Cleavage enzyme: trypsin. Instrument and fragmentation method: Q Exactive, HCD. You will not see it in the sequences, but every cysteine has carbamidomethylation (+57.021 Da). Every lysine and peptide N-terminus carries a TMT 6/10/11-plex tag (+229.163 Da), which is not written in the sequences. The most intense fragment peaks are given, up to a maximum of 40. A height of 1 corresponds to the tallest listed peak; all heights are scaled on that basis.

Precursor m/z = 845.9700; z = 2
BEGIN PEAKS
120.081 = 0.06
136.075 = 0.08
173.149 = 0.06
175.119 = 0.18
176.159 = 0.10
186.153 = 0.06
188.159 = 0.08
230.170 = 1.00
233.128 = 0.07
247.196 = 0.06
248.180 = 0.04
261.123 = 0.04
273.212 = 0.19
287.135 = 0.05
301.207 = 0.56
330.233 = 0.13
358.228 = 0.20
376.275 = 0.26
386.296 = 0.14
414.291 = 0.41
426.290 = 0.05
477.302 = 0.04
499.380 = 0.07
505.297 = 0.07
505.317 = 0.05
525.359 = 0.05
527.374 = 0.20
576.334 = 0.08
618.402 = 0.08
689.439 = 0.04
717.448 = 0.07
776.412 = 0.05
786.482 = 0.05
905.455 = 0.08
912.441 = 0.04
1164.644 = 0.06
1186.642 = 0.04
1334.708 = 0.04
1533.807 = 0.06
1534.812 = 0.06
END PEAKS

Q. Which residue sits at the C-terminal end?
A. That is arginine (R).

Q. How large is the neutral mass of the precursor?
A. Take the m/z, subtract 1.00728, multiply what remains by 2, and you get 1689.925 Da.

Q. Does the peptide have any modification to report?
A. No modification to report.

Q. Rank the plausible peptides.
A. QFAAEEISAQVLR (very high, 99%)

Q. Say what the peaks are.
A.
| m/z | ion |
|---|---|
| 230.170 | cleaved tag |
| 358.228 | b1 |
| 175.119 | y1 |
| 330.233 | a1 |
| 905.455 | b6 |
| 576.334 | b3 |
| 505.297 | b2 |
| 120.081 | immonium F |
| 786.482 | y7 |
| 776.412 | b5 |
| 1186.642 | y11 |
| 477.302 | a2 |